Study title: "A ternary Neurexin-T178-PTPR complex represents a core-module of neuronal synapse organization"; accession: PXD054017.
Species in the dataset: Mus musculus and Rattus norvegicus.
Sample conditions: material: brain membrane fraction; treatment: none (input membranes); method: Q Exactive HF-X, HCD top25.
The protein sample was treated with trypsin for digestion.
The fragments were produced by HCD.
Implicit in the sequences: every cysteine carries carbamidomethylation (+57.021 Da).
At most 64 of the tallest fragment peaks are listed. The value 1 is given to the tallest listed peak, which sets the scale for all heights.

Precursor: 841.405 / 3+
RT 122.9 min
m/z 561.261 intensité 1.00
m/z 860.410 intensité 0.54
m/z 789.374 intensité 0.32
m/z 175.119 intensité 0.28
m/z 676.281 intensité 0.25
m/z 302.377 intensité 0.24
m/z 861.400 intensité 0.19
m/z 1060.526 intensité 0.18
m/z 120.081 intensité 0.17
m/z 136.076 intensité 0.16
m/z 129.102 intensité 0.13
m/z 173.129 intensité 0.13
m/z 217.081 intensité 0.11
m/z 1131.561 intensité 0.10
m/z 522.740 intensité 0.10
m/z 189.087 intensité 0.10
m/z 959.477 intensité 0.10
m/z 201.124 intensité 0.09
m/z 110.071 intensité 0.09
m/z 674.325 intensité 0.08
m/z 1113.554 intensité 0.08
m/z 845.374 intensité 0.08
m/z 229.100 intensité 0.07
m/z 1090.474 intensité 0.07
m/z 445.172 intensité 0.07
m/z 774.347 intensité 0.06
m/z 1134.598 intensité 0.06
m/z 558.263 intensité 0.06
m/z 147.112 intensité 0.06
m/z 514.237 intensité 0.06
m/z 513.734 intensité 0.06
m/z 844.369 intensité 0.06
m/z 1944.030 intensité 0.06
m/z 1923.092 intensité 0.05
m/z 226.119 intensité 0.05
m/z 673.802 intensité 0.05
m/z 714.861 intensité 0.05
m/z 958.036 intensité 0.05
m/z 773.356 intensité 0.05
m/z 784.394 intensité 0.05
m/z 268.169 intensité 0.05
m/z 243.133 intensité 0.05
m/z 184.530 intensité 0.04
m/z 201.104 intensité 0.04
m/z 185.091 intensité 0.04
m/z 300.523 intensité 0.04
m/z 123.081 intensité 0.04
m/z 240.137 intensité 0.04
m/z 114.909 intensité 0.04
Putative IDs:
1. SEPMSELSGATTSLATVALDPSSDR, confident
PTMs: none
Calculated monoisotopic mass: 2521.1854 Da
Share of listed intensity explained: 65%
Neutral mass: 2521.193 Da
Order not fixed by the main ion series: S1-E2, P3-M4, S5-T11, T12-L14, P21-D24
Peak labels: y5 = 561.261, y8 = 860.410, y7 = 789.374, y1 = 175.119, y6 = 676.281, y8 M+1 = 861.400, y10 = 1060.526, internal LS-CO = 173.129, b2 = 217.081, y11 = 1131.561, internal TS = 189.087, y9 = 959.477, internal LS = 201.124, y11-H2O = 1113.554, internal PM = 229.100, b11 = 1090.474, b4 = 445.172, internal PMSEL = 558.263, internal EL = 243.133, internal PM-CO = 201.104, internal PS = 185.091